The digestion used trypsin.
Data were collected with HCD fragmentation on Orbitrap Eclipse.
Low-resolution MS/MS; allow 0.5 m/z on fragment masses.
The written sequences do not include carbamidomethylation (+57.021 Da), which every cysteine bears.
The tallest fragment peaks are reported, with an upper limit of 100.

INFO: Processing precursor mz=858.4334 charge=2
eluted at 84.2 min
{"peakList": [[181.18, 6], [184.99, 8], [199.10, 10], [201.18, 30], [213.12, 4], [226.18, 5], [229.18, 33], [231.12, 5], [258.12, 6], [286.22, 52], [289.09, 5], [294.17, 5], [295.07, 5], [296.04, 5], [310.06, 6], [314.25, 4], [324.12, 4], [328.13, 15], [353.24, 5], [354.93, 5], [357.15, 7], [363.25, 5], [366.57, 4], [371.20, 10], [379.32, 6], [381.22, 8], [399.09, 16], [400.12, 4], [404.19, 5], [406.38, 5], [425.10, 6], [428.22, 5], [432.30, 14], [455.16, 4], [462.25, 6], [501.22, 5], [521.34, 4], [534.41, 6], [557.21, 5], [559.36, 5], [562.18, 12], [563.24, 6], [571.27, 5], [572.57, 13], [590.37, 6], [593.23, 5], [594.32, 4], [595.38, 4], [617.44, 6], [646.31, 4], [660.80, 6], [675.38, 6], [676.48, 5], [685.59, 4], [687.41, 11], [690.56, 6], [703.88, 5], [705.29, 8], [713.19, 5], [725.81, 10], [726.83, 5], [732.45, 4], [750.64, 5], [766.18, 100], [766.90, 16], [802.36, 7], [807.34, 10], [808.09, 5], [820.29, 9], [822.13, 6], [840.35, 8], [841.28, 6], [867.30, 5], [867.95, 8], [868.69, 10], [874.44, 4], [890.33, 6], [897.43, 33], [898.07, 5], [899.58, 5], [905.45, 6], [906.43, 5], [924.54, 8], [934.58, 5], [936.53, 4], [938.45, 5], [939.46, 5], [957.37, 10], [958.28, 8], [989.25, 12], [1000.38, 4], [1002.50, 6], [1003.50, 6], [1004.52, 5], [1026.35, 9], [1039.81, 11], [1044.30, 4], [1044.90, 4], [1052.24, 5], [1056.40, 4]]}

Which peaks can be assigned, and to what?
289.09 y2 +NR; 404.19 y3 +D; 590.37 y5 +SV; 687.41 y6 +P; 897.43 y8 +PL; 1026.35 y9 +E; 229.18 b2 +DL; 328.13 b3 +V; 310.06 b3-H2O; 571.27 b5-H2O; 802.36 b7-NH3; 201.18 a2

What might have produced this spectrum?
1) DLVFNTEPLPSVDNR: near certain

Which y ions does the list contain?
y2, y3, y5, y6, y8 and y9.

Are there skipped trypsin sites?
No, none.

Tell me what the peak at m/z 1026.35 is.
That peak, m/z 1026.35, is y9: the last 9 residues (EPLPSVDNR), charge 1+.